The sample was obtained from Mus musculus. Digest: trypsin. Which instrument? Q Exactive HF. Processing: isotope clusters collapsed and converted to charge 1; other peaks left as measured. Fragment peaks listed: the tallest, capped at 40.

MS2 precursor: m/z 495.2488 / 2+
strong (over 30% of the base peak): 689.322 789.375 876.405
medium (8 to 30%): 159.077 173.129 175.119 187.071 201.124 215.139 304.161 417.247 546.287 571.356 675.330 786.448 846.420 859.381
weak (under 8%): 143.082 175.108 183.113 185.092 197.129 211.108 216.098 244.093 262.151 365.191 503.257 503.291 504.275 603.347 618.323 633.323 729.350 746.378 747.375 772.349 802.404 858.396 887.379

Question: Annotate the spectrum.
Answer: 876.405 y7, 789.375 y6, 173.129 a2, 175.119 y1, 546.287 y4, 675.330 y5, 859.381 y7-NH3, 417.247 y3, 201.124 b2, 304.161 y2, 183.113 b2-H2O, 244.093 internal NE, 772.349 y6-NH3, 858.396 y7-H2O, 216.098 internal NE-CO

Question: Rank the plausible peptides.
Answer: LSNEELER, 99%

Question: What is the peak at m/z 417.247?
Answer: What appears at m/z 417.247 is y3, namely the last 3 residues (LER), charge 1+.

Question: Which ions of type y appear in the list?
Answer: y1, y2, y3, y4, y5, y6 and y7.

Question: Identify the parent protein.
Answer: Isoleucine--tRNA ligase, cytoplasmic (Iars1, Q8BU30), residues 919 to 926.